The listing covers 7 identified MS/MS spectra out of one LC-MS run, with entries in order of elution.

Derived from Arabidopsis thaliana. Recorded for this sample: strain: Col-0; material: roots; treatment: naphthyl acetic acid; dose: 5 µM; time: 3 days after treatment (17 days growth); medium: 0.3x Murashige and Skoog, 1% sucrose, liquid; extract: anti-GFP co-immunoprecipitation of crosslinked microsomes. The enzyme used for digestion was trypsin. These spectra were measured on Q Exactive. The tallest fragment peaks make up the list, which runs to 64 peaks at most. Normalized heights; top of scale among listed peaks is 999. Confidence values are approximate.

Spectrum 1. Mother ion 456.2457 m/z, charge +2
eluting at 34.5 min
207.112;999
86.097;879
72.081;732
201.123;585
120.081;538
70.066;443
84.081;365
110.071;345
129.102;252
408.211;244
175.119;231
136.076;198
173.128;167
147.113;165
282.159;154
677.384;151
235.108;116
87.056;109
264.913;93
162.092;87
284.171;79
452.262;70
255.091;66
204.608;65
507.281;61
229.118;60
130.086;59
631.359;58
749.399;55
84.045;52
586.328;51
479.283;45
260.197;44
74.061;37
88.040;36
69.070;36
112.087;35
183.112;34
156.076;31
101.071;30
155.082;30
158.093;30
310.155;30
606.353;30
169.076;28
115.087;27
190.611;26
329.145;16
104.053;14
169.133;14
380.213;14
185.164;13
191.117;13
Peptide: SFASSTALK - fairly confident, 95%
Precursor mass error: +0.9 ppm
Interpreted peaks: 207.112 a2, 86.097 imm. L/I, 120.081 imm. F, 84.081 imm. K-NH3, 129.102 y1-H2O, 147.113 y1, 677.384 y7, 235.108 b2, 130.086 y1-NH3, 260.197 y2, 74.061 imm. T, 606.353 y6
Probably co-isolated: RGGHVIYSGPLGR (3+), giving 175.119 y1, 408.211 b4, 507.281 b5, 586.328 y6, 749.399 y7

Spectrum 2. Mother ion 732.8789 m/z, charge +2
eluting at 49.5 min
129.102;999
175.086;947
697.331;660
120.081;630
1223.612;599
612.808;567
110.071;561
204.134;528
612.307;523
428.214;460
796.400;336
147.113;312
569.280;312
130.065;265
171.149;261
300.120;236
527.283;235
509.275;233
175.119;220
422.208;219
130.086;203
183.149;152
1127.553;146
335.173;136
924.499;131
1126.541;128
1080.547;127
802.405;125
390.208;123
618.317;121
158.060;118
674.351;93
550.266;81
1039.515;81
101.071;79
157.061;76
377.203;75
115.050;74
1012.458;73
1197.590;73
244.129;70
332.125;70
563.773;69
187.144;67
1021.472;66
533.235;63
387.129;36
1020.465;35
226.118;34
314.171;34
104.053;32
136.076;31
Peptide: GAIPSDKVFQSMGK - confident, 99%
Precursor mass error: -0.7 ppm
Interpreted peaks: 129.102 y1-H2O, 697.331 y6, 120.081 imm. F, 1223.612 y11, 612.808 y11²⁺ iso1, 204.134 y2, 612.307 y11²⁺, 428.214 int. PSDK, 796.400 y7, 147.113 y1, 300.120 int. PSD, 527.283 int. PSDKV, 422.208 y4, 130.086 y1-NH3, 1127.553 y10 iso1, 335.173 y3, 924.499 y8, 1126.541 y10, 674.351 int. PSDKVF, 550.266 y5, 1039.515 y9, 101.071 a2, 244.129 int. DK, 563.773 y10²⁺, 533.235 y5-NH3, 104.053 imm. M

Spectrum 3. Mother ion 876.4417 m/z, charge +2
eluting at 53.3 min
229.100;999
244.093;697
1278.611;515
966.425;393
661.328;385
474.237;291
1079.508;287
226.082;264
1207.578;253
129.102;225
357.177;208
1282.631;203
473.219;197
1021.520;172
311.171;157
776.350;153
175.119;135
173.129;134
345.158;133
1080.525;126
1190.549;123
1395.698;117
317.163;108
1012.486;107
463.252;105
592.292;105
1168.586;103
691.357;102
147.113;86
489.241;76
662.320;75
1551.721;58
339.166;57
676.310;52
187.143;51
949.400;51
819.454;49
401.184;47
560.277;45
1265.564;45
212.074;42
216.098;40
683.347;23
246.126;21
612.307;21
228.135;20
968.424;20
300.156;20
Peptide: ENILNFSDKVEGTSAK - confident, 99%
Precursor mass error: -2.8 ppm | Protein match: Hypersensitive-induced response protein 4 (HIR4, Q9FHM7) | Protein positions: 218-233 | Protein's organism: Arabidopsis thaliana
Interpreted peaks: 244.093 b2, 226.082 b2-H2O, 129.102 y1-H2O, 357.177 b3, 1282.631 y12, 1021.520 y10, 1395.698 y13, 463.252 y5, 592.292 y6, 1168.586 y11, 691.357 y7, 147.113 y1, 339.166 b3-H2O, 819.454 y8, 216.098 a2

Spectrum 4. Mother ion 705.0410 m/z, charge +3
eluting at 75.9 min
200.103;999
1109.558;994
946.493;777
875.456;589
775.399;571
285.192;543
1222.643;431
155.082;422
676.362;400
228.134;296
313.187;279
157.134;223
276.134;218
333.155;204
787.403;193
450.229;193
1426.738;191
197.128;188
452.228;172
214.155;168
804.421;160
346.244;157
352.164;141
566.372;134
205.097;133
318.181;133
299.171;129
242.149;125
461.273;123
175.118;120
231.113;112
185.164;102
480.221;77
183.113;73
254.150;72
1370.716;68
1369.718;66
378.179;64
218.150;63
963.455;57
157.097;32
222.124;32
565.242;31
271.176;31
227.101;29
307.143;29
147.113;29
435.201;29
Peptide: AGAIVGAFGFLYAAQSQDKAK - confident, 99%
Precursor mass error: +0.4 ppm
Interpreted peaks: 200.103 b3, 1109.558 y10, 946.493 y9, 875.456 y8, 285.192 a4, 1222.643 y11, 676.362 y6, 228.134 int. VGA, 313.187 b4, 276.134 int. GAF, 333.155 int. GAFG, 787.403 y14²⁺, 1426.738 y13, 804.421 y7, 346.244 y3, 352.164 int. FGF, 205.097 int. FG, 318.181 int. GFL, 242.149 int. GAI, 461.273 y4, 1370.716 y12 iso1, 1369.718 y12, 218.150 y2, 157.097 int. VG, 147.113 y1

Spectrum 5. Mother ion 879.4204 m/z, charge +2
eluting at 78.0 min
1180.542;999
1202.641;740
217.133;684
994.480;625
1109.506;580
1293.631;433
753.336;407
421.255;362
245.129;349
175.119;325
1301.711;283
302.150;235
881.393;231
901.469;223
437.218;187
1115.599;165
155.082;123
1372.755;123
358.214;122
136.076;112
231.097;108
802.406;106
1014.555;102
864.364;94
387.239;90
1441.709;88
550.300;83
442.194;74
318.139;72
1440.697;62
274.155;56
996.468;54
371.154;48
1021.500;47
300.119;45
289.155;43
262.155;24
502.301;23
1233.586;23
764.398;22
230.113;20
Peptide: YGPFLADLQGC(+57.02)DFVR - confident, 99%
Precursor mass error: +1.1 ppm
Interpreted peaks: 1180.542 y10, 217.133 int. PF-CO, 994.480 y8, 1109.506 y9, 1293.631 y11, 753.336 y6, 421.255 y3, 245.129 int. PF, 175.119 y1, 302.150 int. GPF, 881.393 y7, 155.082 int. GP, 358.214 int. PFL, 136.076 imm. Y, 864.364 y7-NH3, 1441.709 y12 iso1, 1440.697 y12

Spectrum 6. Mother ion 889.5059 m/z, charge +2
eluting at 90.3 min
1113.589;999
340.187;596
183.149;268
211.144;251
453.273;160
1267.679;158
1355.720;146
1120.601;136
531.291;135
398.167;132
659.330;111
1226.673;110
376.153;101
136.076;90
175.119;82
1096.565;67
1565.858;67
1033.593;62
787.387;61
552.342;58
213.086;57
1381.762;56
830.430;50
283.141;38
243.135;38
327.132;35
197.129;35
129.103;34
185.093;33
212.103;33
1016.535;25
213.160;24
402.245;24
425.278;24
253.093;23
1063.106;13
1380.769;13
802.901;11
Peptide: VLPIEIPSVALDELNR - confident, 99%
Precursor mass error: -0.7 ppm
Interpreted peaks: 1113.589 y10, 340.187 int. PIE, 183.149 int. LP-CO, 211.144 int. LP, 453.273 int. LPIE, 1355.720 y12, 531.291 y4, 1226.673 y11, 175.119 y1, 1096.565 y10-NH3, 1565.858 y14, 552.342 b5, 830.430 y7, 243.135 int. IE, 185.093 int. PS, 1016.535 y9, 213.160 b2, 402.245 y3
Probably co-isolated: DPNALFSGGGISFLAGVR (2+), giving 213.086 b2, 327.132 b3, 398.167 b4, 1267.679 y13, 1380.769 y14

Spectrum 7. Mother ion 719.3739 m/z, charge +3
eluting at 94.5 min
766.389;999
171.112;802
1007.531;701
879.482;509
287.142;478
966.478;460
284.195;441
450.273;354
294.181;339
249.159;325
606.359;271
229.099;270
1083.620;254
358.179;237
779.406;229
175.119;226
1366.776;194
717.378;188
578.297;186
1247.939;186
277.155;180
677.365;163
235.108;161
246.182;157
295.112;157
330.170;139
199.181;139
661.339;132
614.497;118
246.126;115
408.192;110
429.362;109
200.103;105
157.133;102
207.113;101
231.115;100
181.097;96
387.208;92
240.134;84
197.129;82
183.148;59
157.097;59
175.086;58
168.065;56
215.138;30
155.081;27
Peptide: AVLYMVAQC(+57.02)LGAIC(+57.02)GVGFVK - confident, 99%
Precursor mass error: +0.3 ppm
Interpreted peaks: 766.389 y7, 171.112 b2, 1007.531 y10, 879.482 y8, 284.195 b3, 450.273 y4, 249.159 int. LY-CO, 606.359 y6, 578.297 b5, 277.155 int. LY, 677.365 b6, 246.182 y2, 295.112 int. YM, 408.192 int. LYM, 200.103 int. AQ, 231.115 int. MV, 197.129 y3²⁺, 157.097 int. GV